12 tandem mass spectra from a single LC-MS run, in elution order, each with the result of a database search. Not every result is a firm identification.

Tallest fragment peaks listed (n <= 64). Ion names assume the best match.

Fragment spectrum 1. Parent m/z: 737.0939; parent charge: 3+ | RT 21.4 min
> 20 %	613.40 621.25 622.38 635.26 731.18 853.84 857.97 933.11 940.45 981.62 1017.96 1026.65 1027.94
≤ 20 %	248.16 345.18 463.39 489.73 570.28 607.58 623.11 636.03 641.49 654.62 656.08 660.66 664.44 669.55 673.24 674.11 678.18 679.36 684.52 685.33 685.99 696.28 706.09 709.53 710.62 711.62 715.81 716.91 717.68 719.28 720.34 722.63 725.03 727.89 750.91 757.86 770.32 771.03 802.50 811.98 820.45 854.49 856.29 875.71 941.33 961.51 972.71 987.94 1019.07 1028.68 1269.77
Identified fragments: -
Best hit: not identified

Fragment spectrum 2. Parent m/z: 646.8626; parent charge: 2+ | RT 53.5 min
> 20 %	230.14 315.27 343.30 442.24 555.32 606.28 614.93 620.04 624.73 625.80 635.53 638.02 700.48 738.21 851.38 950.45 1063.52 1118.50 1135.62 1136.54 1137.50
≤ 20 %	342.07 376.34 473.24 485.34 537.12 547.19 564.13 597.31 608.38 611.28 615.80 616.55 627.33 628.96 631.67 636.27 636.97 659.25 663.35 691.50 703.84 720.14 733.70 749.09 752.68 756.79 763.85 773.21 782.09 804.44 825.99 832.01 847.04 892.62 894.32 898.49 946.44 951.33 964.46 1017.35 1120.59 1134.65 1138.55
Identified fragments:
mz,ion
315.27,a1
343.30,b1
442.24,b2
547.19,y5-NH3
555.32,b3
564.13,y5
638.02,p-H2O^2+
738.21,y7
851.38,y8
946.44,b7
950.45,y9
951.33,y9 13C
1017.35,b8
1118.50,b9
Best hit: [TMT6plex]-LVISSGC[Carbamidomethyl]ATR
Estimated confidence: good
Precursor error: -1.1 ppm; Matched intensity: 31%; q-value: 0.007; From protein: Exostosin-like 3 (EXTL3, O43909); Protein positions: 441-450; Residues whose order the peaks leave open: G6-C7

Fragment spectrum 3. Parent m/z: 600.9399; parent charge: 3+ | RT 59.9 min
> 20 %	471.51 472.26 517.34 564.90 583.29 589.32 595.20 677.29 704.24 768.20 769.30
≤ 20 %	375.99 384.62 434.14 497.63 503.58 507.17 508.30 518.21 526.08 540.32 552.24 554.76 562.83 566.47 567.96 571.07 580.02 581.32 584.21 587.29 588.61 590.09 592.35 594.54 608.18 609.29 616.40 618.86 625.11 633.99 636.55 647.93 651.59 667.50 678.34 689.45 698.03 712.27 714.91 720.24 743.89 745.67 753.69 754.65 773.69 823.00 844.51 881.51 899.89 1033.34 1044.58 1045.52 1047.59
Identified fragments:
mz,ion
384.62,y7^2+
434.14,y8^2+
507.17,y5
517.34,b6^2+ or b2
562.83,y10^2+
595.20,p-H2O^3+
608.18,y6
609.29,y6 13C
647.93,b8^2+
667.50,b9-H2O^2+
677.29,b3
678.34,b3 13C
720.24,b10^2+
768.20,y7
769.30,y7 13C
1033.34,b6
Best hit: [TMT6plex]-WTC[Carbamidomethyl]PC[Carbamidomethyl]VC[Carbamidomethyl]TGSSTR
Estimated confidence: firm
Precursor error: +1.3 ppm; Matched intensity: 34%; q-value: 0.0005; From protein: von Willebrand factor (VWF, P04275); Protein positions: 1944-1956; Residues whose order the peaks leave open: W1-C3, P4-C5, G9-S10, S11-R13

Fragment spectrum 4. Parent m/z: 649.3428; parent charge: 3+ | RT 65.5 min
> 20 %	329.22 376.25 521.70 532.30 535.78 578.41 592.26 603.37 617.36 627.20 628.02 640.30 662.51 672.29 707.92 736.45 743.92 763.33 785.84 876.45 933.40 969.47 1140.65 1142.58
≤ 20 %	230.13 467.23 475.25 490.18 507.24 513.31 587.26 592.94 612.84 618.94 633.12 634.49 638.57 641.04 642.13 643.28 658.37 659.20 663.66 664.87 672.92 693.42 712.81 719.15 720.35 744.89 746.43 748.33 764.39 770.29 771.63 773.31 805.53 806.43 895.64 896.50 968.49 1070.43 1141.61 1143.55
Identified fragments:
mz,ion
376.25,y1
467.23,b6^2+
475.25,y2
507.24,y7^2+
532.30,y3
535.78,b7^2+
587.26,y8^2+
592.26,b8^2+
603.37,y4
643.28,p-H2O^3+
672.29,b9^2+
707.92,b10^2+
736.45,b11^2+
763.33,y5
764.39,y5 13C
773.31,b5
785.84,b12^2+
876.45,y6
933.40,b6
1070.43,b7
Best hit: [TMT6plex]-GQLMNC[Carbamidomethyl]HLC[Carbamidomethyl]AGVK[TMT6plex]
Estimated confidence: firm
Precursor error: -1.8 ppm; Matched intensity: 48%; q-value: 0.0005; From protein: Nucleus accumbens-associated protein 2 (NACC2, Q96BF6); Protein positions: 359-371; Residues whose order the peaks leave open: G1-N5

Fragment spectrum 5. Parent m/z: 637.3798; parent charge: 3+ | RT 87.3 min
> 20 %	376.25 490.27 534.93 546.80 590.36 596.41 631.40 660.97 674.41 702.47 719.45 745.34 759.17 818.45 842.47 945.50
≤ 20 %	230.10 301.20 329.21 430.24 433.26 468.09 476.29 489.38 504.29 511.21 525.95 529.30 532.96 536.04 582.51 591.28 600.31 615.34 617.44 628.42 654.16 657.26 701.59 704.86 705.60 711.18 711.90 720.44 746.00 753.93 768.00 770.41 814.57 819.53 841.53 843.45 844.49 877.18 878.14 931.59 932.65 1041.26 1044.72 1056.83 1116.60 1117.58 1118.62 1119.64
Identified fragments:
mz,ion
301.20,a1
329.21,b1
376.25,y1
489.38,y2
490.27,b6^2+ or y10^3+
525.95,y7-H2O^2+
534.93,y7^2+
546.80,b7^2+
590.36,y3
591.28,y3 13C
596.41,b8^2+
631.40,p-H2O^3+
660.97,b9^2+
702.47,b10-H2O^2+ or y4-NH3
719.45,y4
720.44,y4 13C
768.00,b11^2+
818.45,y5
819.53,y5 13C
842.47,b5
843.45,b5 13C
931.59,y6
932.65,y6 13C
Best hit: [TMT6plex]-VNVYHHLVETLK[TMT6plex]
Estimated confidence: firm
Precursor error: -0.8 ppm; Matched intensity: 62%; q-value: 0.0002; From protein: Glutathione hydrolase 5 proenzyme (GGT5, P36269); Protein positions: 316-327; Residues whose order the peaks leave open: N2-H5

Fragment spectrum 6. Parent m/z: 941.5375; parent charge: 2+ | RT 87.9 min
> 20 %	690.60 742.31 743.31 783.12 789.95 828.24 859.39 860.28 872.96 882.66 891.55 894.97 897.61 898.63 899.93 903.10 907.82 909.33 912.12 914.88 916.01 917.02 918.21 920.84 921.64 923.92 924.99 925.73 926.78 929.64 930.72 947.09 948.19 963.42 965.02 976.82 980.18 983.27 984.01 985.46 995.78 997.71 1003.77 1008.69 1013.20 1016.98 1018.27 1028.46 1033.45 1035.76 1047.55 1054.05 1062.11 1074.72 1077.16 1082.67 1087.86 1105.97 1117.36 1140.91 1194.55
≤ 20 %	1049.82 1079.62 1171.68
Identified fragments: -
Best hit: no reliable match

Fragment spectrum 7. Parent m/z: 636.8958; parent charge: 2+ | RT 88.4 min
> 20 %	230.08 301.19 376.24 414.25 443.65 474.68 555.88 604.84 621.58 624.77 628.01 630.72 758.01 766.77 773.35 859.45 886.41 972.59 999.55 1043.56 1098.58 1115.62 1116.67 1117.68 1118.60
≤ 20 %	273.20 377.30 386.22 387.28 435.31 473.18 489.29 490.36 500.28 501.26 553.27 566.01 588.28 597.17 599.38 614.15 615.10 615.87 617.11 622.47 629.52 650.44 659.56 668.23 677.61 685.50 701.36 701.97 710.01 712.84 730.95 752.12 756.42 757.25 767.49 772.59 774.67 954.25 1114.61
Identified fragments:
mz,ion
273.20,a1
301.19,b1
386.22,a2
414.25,b2
500.28,y4
501.26,b3
588.28,b4
628.01,p-H2O^2+
685.50,y6
756.42,b6-NH3
773.35,b6
859.45,y8
886.41,b7
972.59,y9
999.55,b8
1098.58,b9
Best hit: [TMT6plex]-AISSANLLVR
Estimated confidence: firm
Precursor error: +0.5 ppm; Matched intensity: 35%; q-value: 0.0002; From protein: Echinoderm microtubule-associated protein-like 3 (EML3, Q32P44); Protein positions: 174-183; Residues whose order the peaks leave open: A5-N6

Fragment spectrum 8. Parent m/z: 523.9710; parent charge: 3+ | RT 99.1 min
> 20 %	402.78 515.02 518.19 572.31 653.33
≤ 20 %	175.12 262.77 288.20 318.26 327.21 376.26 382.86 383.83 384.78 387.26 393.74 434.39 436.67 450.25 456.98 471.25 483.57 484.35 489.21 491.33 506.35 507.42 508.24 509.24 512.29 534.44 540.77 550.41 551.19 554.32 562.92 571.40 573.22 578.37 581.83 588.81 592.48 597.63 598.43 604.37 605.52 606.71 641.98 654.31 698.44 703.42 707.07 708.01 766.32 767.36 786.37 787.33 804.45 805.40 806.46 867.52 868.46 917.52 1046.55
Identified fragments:
mz,ion
175.12,y1
262.77,y4^2+
288.20,y2
318.26,y5-H2O^2+
327.21,y5^2+
387.26,y3
393.74,b5-H2O^2+
402.78,b5^2+
434.39,y7^2+
450.25,b6-H2O^2+
471.25,b2
506.35,y4-H2O
515.02,b7-H2O^2+
518.19,p-H2O^3+
550.41,y9^2+
554.32,b3-H2O
572.31,b3
573.22,b3 13C
592.48,b8^2+
641.98,b9^2+
653.33,y5
654.31,y5 13C
698.44,b10^2+
703.42,b4
766.32,y6
767.36,y6 13C
804.45,b5
805.40,b5 13C
867.52,y7
868.46,y7 13C
917.52,b6
1046.55,b7
Best hit: [TMT6plex]-LQTMTLEHVLR
Estimated confidence: firm
Precursor error: +0.0 ppm; Matched intensity: 65%; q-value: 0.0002; From protein: Excitatory amino acid transporter 4 (SLC1A6, P48664); Protein positions: 41-51; Residues whose order the peaks leave open: L1-Q2

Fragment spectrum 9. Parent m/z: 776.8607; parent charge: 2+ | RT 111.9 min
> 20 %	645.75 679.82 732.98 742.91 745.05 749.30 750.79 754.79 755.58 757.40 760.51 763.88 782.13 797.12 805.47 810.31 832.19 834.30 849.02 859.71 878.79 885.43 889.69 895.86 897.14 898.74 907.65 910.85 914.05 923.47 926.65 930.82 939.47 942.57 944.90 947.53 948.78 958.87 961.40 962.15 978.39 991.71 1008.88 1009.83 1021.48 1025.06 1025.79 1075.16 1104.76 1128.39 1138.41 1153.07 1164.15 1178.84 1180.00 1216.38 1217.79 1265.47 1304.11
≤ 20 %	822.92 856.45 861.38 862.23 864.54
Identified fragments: -
Best hit: unassigned

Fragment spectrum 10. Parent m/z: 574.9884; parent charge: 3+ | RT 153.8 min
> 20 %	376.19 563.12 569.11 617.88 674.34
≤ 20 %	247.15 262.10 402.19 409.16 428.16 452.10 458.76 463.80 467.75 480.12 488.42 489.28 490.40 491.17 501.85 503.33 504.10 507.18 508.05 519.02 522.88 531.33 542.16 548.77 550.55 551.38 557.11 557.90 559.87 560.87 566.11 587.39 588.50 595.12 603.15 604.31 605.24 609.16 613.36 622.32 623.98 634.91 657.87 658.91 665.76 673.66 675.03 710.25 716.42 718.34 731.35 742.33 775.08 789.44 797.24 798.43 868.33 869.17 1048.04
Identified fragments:
mz,ion
262.10,y2
409.16,y3
463.80,b7^2+
480.12,y4
548.77,b9-H2O^2+
569.11,p-H2O^3+
609.16,y5
613.36,b10-H2O^2+
622.32,b10^2+
657.87,b11^2+
710.25,y6
731.35,b12^2+
742.33,b5
775.08,b13^2+
797.24,y7
798.43,y7 13C
868.33,y8
869.17,y8 13C
Best hit: [TMT6plex]-TIGQILASTEAFSR
Estimated confidence: good
Precursor error: -4.7 ppm; Matched intensity: 33%; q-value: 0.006; From protein: Stabilin-1 (STAB1, Q9NY15); Protein positions: 508-521; Residues whose order the peaks leave open: T1-I5

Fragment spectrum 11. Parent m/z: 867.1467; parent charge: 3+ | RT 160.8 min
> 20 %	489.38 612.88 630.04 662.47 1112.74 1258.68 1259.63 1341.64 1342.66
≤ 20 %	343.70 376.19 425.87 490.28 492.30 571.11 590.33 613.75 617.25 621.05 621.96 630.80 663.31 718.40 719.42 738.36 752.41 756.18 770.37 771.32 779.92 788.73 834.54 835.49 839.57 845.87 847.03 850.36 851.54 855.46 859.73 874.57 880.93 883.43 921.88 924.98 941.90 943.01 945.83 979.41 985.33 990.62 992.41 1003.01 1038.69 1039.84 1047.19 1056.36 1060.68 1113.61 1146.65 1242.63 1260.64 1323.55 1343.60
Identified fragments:
mz,ion
376.19,y1
425.87,b6^2+
489.38,y2
490.28,y2 13C
590.33,b4
621.96,b9^2+
630.04,y10^2+
662.47,b10-H2O^2+
718.40,y4
719.42,b5-H2O
850.36,b6
874.57,y6
1112.74,b19^2+
1242.63,b9
1258.68,y10
1259.63,y10 13C
1341.64,b10
1342.66,b10 13C
Best hit: [TMT6plex]-ATGMFLQYTVPGTEGVTQLK[TMT6plex]
Estimated confidence: good
Precursor error: +1.9 ppm; Matched intensity: 62%; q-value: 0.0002; From protein: Zinc finger FYVE domain-containing protein 21 (ZFYVE21, Q9BQ24); Protein positions: 181-200; Residues whose order the peaks leave open: A1-M4, F5-L6, Q7-T9, P11-E14, G15-V16, T17-Q18

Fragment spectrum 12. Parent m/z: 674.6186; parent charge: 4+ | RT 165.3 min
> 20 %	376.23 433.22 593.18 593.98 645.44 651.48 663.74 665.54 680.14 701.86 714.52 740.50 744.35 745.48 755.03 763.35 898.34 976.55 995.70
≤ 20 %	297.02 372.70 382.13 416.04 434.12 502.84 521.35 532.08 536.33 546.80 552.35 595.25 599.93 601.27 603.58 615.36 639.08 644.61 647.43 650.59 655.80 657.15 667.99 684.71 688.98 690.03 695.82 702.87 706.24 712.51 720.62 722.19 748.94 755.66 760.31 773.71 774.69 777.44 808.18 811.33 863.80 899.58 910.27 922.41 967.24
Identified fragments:
mz,ion
376.23,y1
382.13,y5^2+
433.22,y2
434.12,y2 13C
552.35,y9^2+
593.18,y3
615.36,b4
655.80,b11^2+
706.24,y4
740.50,b13^2+
744.35,b5
745.48,b5 13C
763.35,y5
898.34,b7
967.24,b18^2+
976.55,y18^2+
995.70,b19^2+
Best hit: [TMT6plex]-SVAQEPGPPC[Carbamidomethyl]GLGLGLGLGLC[Carbamidomethyl]GK[TMT6plex]
Estimated confidence: good
Precursor error: -5.6 ppm; Matched intensity: 38%; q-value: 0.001; From protein: Nitric oxide synthase 3 (NOS3, P29474); Protein positions: 6-28; Residues whose order the peaks leave open: S1-Q4, P6-G7, P8-G11, L12-G13, G15-L18

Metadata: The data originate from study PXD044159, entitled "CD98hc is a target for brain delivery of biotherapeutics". Organism of origin: Homo sapiens. Protein cleavage by trypsin. Data were collected with CID fragmentation on Orbitrap Fusion. Fragment masses are of low resolution, good to about 0.5 m/z.